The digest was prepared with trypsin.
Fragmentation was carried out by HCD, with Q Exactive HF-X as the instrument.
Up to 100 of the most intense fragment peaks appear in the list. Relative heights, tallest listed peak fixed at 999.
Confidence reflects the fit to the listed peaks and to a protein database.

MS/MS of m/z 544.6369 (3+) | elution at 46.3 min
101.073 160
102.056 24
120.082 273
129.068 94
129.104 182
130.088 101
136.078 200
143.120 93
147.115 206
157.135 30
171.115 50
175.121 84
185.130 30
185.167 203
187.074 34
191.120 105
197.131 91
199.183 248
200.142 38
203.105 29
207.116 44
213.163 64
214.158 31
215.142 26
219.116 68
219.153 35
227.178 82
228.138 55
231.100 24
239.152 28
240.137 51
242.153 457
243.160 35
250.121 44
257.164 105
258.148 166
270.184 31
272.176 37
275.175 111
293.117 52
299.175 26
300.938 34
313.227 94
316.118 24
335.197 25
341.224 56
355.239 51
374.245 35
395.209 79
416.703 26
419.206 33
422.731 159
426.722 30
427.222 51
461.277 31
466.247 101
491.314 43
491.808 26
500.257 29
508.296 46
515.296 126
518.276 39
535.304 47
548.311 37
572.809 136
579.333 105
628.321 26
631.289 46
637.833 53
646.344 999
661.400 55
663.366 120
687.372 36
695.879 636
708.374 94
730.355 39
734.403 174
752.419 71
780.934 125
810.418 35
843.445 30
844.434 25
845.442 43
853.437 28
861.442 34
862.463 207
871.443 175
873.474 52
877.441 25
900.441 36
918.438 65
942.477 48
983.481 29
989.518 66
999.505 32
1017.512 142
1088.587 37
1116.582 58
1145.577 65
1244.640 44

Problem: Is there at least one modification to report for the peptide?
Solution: No modification to report.

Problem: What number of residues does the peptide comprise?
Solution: Peptide length = 15 residues.

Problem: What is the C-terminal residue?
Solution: K, lysine.

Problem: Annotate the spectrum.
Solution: a2 at 101.07 | imm(F) at 120.08 | b2 at 129.07 | y1-H2O at 129.10 | y1-NH3 at 130.09 | internal-GL-CO at 143.12 | y1 at 147.12 | internal-GL at 171.12 | internal-LV-CO at 185.17 | internal-VQ-CO at 200.14 | internal-LV at 213.16 | a3 at 214.16 | internal-VQ at 228.14 | b3 at 242.15 | y2-H2O at 257.16 | y2-NH3 at 258.15 | internal-GLV at 270.18 | y2 at 275.18 | a4 at 313.23 | b4 at 341.22 | y3 at 374.25 | y4 at 461.28 | y9^2+ at 515.30 | internal-VFDR at 518.28 | y5 at 548.31 | y10^2+ at 572.81 | y11-NH3^2+ at 637.83 | y11^2+ at 646.34 | y6 at 661.40 | y12-NH3^2+ at 687.37 | y12^2+ at 695.88 | y13^2+ at 752.42 | y14^2+ at 780.93 | y8 at 873.47

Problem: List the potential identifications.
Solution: AGLVFDRPDLSSVQK, 99%
Likely also present: FAYEIAGYR/2 at m/z 545.28, with y1 at 175.12 | b2 at 219.12 | y3 at 395.21 | y4 at 466.25 | y5 at 579.33 | y6 at 708.37 | y7 at 871.44 | y8 at 942.48